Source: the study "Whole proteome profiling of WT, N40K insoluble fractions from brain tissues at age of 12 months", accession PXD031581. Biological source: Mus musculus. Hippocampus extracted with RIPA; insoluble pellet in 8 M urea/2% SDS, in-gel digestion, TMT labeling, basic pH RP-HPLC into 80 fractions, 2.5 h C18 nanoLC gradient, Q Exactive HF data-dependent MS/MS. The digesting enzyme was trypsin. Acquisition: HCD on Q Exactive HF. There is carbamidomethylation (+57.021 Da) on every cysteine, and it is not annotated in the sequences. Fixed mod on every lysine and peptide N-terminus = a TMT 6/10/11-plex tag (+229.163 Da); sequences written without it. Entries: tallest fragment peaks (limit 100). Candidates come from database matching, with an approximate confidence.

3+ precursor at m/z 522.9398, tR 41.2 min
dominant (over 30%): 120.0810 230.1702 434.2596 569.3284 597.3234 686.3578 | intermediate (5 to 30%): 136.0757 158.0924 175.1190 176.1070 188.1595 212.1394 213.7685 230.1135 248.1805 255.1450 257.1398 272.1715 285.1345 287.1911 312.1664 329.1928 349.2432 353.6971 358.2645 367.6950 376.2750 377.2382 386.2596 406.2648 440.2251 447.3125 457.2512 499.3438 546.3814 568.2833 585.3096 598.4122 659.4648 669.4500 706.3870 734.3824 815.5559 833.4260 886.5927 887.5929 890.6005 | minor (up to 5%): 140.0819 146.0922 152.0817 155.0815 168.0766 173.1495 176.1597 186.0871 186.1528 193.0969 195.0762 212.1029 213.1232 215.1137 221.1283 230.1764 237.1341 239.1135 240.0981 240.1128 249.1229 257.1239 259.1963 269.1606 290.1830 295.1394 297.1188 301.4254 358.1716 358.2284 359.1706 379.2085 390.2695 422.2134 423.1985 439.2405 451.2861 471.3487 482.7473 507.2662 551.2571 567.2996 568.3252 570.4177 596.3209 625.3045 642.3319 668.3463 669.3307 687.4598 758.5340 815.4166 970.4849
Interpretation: FGYHFTQQGPR (secure, 99%)
Mass error: +2.1 ppm; Stretches of unproven order: none
Annotation: 120.0810 (F immonium), 136.0757 (Y immonium), 155.0815 (int GP), 158.0924 (y1-NH3), 175.1190 (y1), 186.0871 (int QG), 212.1029 (int TQ-H2O), 221.1283 (int FT-CO), 230.1135 (int TQ), 230.1702 (tag ion), 249.1229 (int FT), 255.1450 (y2-NH3), 257.1239 (int QQ), 257.1398 (int HF-CO), 272.1715 (y2), 285.1345 (int HF), 312.1664 (y3-NH3), 329.1928 (y3), 349.2432 (a1), 358.1716 (int TQQ), 367.6950 (b4++), 377.2382 (b1), 406.2648 (a2), 434.2596 (b2), 439.2405 (y4-H2O), 440.2251 (y4-NH3), 457.2512 (y4), 482.7473 (b6-H2O++), 568.2833 (y5-NH3), 569.3284 (a3), 585.3096 (y5), 597.3234 (b3), 668.3463 (y6-H2O), 669.3307 (y6-NH3), 686.3578 (y6), 706.3870 (a4), 734.3824 (b4), 815.4166 (y7-H2O), 833.4260 (y7), 970.4849 (y8)